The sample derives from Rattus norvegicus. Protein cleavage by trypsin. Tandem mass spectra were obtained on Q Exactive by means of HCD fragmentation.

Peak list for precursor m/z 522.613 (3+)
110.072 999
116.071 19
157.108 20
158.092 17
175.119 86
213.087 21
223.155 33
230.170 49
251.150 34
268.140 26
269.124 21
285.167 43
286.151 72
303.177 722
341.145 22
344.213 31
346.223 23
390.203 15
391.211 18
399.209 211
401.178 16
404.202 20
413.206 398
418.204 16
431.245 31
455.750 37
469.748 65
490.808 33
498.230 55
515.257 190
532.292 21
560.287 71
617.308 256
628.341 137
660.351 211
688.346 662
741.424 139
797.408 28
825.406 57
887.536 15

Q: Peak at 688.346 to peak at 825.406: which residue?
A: The spacing of 137.060 matches histidine (H), whose residue mass is 137.059.

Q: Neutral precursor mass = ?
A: 1564.817 Da = 3 × (m/z − 1.00728).

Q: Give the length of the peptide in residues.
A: 12 residues.

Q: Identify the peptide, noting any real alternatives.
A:
1. [TMT6plex]-NSEGAHLLPDQR [almost certain, 99%]

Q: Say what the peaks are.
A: {"175.119": "y(1)", "303.177": "y(2)", "418.204": "y(3)", "515.257": "y(4)", "628.341": "y(5)", "741.424": "y(6)", "344.213": "b(1)", "431.245": "b(2)", "560.287": "b(3)", "617.308": "b(4)", "688.346": "b(5)", "825.406": "b(6)", "413.206": "b(6)^2", "469.748": "b(7)^2", "157.108": "y(1)-H2O", "158.092": "y(1)-NH3", "285.167": "y(2)-H2O", "286.151": "y(2)-NH3", "401.178": "y(3)-NH3", "498.230": "y(4)-NH3", "404.202": "b(6)-H2O^2", "532.292": "a(3)", "660.351": "a(5)", "797.408": "a(6)", "213.087": "internal PD", "223.155": "internal HL-CO", "251.150": "internal HL", "341.145": "internal PDQ", "110.072": "imm(H)", "230.170": "cleaved tag"}